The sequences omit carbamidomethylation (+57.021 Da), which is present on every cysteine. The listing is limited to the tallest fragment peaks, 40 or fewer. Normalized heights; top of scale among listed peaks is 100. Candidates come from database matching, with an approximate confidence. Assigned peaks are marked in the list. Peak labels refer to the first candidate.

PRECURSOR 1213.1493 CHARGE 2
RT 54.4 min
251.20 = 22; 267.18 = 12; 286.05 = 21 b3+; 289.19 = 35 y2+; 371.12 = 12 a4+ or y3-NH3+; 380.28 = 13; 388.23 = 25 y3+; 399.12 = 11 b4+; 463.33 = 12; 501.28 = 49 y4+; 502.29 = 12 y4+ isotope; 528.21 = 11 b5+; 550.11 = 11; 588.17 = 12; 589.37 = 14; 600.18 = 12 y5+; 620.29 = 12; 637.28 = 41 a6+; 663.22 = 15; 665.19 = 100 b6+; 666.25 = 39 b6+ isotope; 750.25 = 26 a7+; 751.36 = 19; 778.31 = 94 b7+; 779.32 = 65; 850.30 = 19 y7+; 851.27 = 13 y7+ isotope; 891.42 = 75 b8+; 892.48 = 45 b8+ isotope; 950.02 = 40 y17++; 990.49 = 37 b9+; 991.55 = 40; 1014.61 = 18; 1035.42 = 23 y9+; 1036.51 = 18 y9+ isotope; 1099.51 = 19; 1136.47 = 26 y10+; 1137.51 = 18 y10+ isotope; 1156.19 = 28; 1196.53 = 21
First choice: DLGLEHLLVNNATGQSYVLVNR (99%)
Calculated monoisotopic mass: 2424.2761 Da; Explained intensity: 71%; Backbone bonds with an ion: 14 of 21; Organism: Bacillus subtilis; Precursor neutral mass: 2424.284 Da

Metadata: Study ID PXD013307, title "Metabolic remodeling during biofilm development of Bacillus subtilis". The sample was obtained from Bacillus subtilis subsp. subtilis NCIB 3610 = ATCC 6051 = DSM 10. Recorded for this sample: strain: NCIB 3610; material: pellicle biofilm cells; time: 32 h. For digestion, trypsin was used. Precursor fragmentation: HCD. Fragments were measured at unit resolution, so match them within 0.5 m/z.